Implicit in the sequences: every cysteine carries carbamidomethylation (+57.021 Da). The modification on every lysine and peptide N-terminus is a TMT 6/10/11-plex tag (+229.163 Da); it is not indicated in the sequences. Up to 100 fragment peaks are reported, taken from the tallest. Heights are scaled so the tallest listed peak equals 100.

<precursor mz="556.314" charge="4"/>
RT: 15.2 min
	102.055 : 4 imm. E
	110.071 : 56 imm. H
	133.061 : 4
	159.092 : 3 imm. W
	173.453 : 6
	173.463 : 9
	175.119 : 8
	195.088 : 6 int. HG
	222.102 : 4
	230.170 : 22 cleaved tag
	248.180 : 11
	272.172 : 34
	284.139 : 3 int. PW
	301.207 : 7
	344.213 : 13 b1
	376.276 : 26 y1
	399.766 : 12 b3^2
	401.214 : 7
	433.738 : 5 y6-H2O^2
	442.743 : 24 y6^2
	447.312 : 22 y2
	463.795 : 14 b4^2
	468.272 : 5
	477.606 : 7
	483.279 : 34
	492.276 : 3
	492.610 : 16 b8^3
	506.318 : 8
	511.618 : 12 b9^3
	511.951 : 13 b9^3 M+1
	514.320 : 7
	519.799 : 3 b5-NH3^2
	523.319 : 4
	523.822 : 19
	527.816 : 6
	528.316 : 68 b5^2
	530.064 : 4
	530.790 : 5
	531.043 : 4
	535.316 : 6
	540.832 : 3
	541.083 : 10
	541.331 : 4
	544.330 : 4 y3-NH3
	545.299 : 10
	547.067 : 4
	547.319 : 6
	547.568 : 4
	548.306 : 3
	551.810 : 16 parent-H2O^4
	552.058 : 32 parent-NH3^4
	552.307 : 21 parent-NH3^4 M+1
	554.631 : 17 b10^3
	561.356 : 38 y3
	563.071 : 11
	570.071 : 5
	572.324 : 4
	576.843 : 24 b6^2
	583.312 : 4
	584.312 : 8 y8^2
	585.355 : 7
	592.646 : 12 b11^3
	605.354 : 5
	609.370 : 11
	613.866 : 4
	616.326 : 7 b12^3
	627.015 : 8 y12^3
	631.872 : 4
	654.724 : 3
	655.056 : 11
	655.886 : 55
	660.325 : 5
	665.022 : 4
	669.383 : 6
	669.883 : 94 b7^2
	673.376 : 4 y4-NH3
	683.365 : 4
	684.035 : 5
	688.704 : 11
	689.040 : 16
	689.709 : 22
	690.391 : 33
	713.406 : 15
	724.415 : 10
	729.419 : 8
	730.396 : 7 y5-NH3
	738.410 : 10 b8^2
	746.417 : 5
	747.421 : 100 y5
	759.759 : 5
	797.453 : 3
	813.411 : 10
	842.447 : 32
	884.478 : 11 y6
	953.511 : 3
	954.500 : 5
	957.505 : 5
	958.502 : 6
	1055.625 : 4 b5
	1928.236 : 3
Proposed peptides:
* NPKQEPWHGENAK 0.99
Modified residues: only the fixed ones
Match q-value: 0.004
From protein: Semenogelin-1 (SEMG1, P04279)
Location: 392-404
Organism: Homo sapiens
Observed mass: 2221.227 Da
Specificity: one end was not made by the enzyme
Residues the ladder does not order: P2-K3

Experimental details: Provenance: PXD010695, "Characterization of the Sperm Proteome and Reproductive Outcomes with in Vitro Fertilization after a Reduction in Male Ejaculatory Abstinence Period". The sample originates from Homo sapiens. Experimental condition: material: sperm from semen; clinical group: normal. Enzymatic digestion was performed using trypsin. Recorded with HCD fragmentation (instrument: Orbitrap Fusion).